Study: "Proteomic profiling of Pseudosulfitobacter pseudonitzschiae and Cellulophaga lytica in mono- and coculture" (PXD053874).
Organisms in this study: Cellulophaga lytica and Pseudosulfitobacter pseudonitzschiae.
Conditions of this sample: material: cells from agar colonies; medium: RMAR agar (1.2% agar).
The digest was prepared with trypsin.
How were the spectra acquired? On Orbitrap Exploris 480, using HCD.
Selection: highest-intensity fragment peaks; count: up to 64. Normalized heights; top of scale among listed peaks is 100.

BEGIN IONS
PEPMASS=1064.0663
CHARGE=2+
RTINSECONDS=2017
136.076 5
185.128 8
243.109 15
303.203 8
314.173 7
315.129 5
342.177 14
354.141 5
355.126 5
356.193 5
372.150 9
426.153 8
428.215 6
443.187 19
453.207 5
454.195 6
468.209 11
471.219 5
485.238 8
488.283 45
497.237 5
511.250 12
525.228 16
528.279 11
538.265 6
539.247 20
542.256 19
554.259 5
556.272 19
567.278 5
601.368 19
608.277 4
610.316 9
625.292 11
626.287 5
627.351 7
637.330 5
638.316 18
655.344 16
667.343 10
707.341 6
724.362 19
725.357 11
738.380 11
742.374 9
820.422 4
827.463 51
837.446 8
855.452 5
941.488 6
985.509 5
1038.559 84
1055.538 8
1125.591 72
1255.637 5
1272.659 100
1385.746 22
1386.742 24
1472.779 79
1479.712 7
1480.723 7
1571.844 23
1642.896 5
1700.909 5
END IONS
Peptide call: IAENGAVSIFSPNPEIGQGVK
Confidence: 90%
Mass error: +8.1 ppm
Protein: Aldehyde dehydrogenase (Pyrroloquinoline-quinone) (Celly_2800, F0RB40)
Organism: Cellulophaga lytica
Measured neutral mass: 2126.118 Da
Order not fixed by the main ion series: I1-A2, P12-N13, P14-E15, G17-Q18, G19-K21
Identified fragments:
y3 303.203
y5 488.283
y6 601.368
y8 827.463
y10 1038.559
y11 1125.591
y12 1272.659
y13 1385.746
y14 1472.779
y15 1571.844
y16 1642.896
b2 185.128
b3 314.173
b4 428.215
b5 485.238
b6 556.272
b7 655.344
b8 742.374
b9 855.452
y12-17 1255.637
b5-17 468.209
b6-18 538.265
b6-17 539.247
b7-18 637.330
b7-17 638.316
b8-18 724.362
b9-18 837.446
b10-17 985.509
a6 528.279
a7 627.351
precursor-17^2+ 1055.538
internal-NGA 243.109
internal-AEN 315.129
internal-NGAV 342.177
internal-IGQG 356.193
internal-AENG 372.150
y13 13C 1386.742